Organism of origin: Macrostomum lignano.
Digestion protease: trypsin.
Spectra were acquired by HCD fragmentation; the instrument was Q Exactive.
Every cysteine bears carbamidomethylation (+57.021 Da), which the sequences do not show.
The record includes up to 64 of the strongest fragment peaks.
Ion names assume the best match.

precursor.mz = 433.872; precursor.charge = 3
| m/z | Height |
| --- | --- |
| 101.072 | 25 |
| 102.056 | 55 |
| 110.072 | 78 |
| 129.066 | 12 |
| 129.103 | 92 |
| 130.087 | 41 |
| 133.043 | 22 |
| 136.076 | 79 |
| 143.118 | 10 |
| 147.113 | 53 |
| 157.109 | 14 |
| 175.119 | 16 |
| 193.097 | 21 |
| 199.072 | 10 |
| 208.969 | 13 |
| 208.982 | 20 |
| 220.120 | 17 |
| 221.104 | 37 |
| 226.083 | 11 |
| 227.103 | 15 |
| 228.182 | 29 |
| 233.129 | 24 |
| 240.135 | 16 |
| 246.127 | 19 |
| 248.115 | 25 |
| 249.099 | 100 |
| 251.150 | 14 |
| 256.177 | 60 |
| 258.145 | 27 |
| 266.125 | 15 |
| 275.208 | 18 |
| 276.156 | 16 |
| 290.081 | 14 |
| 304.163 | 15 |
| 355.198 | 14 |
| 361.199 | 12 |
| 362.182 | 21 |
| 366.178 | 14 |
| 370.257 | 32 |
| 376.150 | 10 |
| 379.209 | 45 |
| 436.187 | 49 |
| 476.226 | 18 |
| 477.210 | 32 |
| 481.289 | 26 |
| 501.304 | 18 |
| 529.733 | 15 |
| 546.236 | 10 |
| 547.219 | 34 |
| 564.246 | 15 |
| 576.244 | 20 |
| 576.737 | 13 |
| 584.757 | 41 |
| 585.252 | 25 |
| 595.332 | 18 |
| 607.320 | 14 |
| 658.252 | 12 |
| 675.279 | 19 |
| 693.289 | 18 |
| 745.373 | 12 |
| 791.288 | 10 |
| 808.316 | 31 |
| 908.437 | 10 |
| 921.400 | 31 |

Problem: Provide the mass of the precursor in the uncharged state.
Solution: The expression (m/z − 1.00728) × 3 evaluates to 1298.594 Da.

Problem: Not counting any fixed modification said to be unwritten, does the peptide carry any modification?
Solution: No, nothing to report.

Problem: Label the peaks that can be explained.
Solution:
147.11 → y(1)+ +K
276.16 → y(2)+ +E
436.19 → y(3)+ +C
564.25 → y(4)+ +Q
693.29 → y(5)+ +E
808.32 → y(6)+ +D
921.40 → y(7)+ +L
529.73 → y(8)++ +H
379.21 → b(3)+ +LQH
607.32 → b(5)+ +LD
304.16 → b(5)++
129.10 → y(1)-H2O+
130.09 → y(1)-NH3+
258.15 → y(2)-H2O+
546.24 → y(4)-H2O+
547.22 → y(4)-NH3+
675.28 → y(5)-H2O+
791.29 → y(6)-NH3+
584.76 → y(9)-H2O++
585.25 → y(9)-NH3++
361.20 → b(3)-H2O+
362.18 → b(3)-NH3+
366.18 → int. HLD
101.07 → Q immonium
102.06 → E immonium
110.07 → H immonium
133.04 → C(cam) immonium

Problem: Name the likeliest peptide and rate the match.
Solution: LQHLDEQCEK
Chance of being right: 99%

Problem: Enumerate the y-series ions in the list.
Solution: y1, y2, y3, y4, y5, y6, y7 and y8.